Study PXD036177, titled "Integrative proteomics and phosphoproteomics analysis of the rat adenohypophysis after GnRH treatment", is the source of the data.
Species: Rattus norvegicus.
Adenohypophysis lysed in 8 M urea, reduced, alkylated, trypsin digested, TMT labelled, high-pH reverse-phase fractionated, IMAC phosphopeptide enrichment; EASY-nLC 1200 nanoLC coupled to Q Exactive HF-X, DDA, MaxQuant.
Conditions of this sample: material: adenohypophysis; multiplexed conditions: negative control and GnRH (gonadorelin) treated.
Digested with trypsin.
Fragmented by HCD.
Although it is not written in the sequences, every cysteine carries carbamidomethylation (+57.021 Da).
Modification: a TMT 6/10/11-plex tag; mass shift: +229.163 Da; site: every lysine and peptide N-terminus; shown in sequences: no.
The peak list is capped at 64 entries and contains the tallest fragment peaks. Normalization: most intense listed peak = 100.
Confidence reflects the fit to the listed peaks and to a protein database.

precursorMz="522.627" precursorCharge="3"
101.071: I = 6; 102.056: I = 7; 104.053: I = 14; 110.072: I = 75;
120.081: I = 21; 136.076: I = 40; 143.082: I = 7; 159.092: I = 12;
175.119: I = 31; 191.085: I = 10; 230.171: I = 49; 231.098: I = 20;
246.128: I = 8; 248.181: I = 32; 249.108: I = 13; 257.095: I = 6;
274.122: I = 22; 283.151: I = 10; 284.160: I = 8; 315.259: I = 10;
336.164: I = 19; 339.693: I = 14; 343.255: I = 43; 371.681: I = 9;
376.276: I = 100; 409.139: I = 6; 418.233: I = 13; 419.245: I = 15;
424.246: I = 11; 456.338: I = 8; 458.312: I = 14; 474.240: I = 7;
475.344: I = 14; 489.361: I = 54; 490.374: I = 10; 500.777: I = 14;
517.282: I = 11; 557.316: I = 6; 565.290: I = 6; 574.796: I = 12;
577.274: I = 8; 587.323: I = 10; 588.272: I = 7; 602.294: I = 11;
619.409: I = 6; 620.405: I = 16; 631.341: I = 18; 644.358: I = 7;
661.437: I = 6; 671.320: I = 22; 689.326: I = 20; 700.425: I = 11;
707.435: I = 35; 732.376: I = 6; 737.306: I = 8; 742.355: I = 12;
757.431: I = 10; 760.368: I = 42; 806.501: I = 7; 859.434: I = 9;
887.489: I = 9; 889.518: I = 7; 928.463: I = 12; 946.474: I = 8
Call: DEQSAVSMLK
Chance of being right: 0.99
PTMs: only the fixed ones
Calculated monoisotopic mass: 1564.8536 Da
Share of listed intensity explained: 40%
Protein: Spectrin beta chain (Sptbn1, A6JQC5)
Location: 1623-1632
Protein's organism: Rattus norvegicus
Precursor neutral mass: 1564.859 Da
Assigned peaks: 376.276 [y1], 489.361 [y2], 620.405 [y3], 707.435 [y4], 806.501 [y5], 474.240 [b2], 602.294 [b3], 689.326 [b4], 760.368 [b5], 859.434 [b6], 946.474 [b7], 671.320 [b4-H2O], 742.355 [b5-H2O], 928.463 [b7-H2O], 732.376 [a5], 101.071 [imm Q], 102.056 [imm E], 104.053 [imm M], 230.171 [cleaved tag]